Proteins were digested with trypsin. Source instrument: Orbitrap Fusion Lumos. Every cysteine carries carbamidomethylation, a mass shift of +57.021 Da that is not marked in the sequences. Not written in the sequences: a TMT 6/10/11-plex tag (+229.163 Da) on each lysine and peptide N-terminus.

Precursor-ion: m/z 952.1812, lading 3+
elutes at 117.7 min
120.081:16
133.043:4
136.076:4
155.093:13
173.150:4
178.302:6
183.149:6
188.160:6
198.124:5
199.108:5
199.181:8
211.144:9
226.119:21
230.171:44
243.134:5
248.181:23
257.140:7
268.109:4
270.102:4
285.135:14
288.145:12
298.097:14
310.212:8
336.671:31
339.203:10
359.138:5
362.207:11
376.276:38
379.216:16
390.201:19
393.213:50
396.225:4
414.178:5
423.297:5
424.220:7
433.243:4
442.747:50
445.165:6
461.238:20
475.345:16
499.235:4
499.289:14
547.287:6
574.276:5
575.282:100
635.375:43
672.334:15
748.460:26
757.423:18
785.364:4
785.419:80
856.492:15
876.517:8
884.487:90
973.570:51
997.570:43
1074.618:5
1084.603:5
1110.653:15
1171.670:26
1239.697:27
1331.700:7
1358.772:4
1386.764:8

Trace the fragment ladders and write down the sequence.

The precursor, m/z 952.1812 with charge state 3+, has neutral mass 2853.522 Da.

y series, read from the C-terminus, beginning at water plus a proton (19.018):
y1 376.276: +357.258 = K(+229.16)
y2 475.345: +99.069 = V
y3 635.375: +160.030 = C(+57.02)
y4 748.460: +113.085 = L/I
y5 876.517: +128.057 = Q
y6 973.570: +97.053 = P
y7 1074.618: +101.048 = T
y8 1171.670: +97.052 = P
y9 1331.700: +160.030 = C(+57.02)
Gap from the last y ion to MH+: 1522.83 = residues not identified by this step

Here is the b series, read from the N-terminus and starting from a proton (1.007):
b1 390.201: +389.194 = C(+57.02) with the terminal +229.16
b2 461.238: +71.037 = A
b3 575.282: +114.044 = N
b4 672.334: +97.052 = P
b5 785.419: +113.085 = L/I
b6 884.487: +99.068 = V
b7 997.570: +113.083 = L/I
b8 1110.653: +113.083 = L/I
b9 1239.697: +129.044 = E
b10 1386.764: +147.067 = F

Given the precursor mass, the b ion at 1386.764 and the y ion at 1331.700 break bonds that are 137.07 apart: H

So the match is CANPLVLLEFHCPTPQICVK, and its mass works out to 2853.511 Da. These steps cannot tell L from I.

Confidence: 99%
Matched peaks: 376.276 y(1) | 475.345 y(2) | 635.375 y(3) | 748.460 y(4) | 876.517 y(5) | 973.570 y(6) | 1074.618 y(7) | 1171.670 y(8) | 1331.700 y(9) | 390.201 b(1) | 461.238 b(2) | 575.282 b(3) | 672.334 b(4) | 785.419 b(5) | 884.487 b(6) | 997.570 b(7) | 1110.653 b(8) | 1239.697 b(9) | 1386.764 b(10) | 362.207 a(1) | 433.243 a(2) | 547.287 a(3) | 757.423 a(5) | 856.492 a(6) | 1358.772 a(10) | 183.149 int(PL-28) | 198.124 int(PQ-28) | 199.108 int(PT) | 211.144 int(PL) | 226.119 int(PQ) | 243.134 int(LE) | 257.140 int(FH-28) | 270.102 int(HC-28) | 285.135 int(FH) | 298.097 int(HC) | 310.212 int(PLV) | 339.203 int(PQI) | 359.138 int(CPT) | 396.225 int(ANPL) | 414.178 int(EFH) | 423.297 int(PLVL) | 424.220 int(PTPQ) | 445.165 int(FHC) | 499.235 int(PQIC) | 120.081 imm F | 133.043 imm C(cam) | 230.171 cleaved tag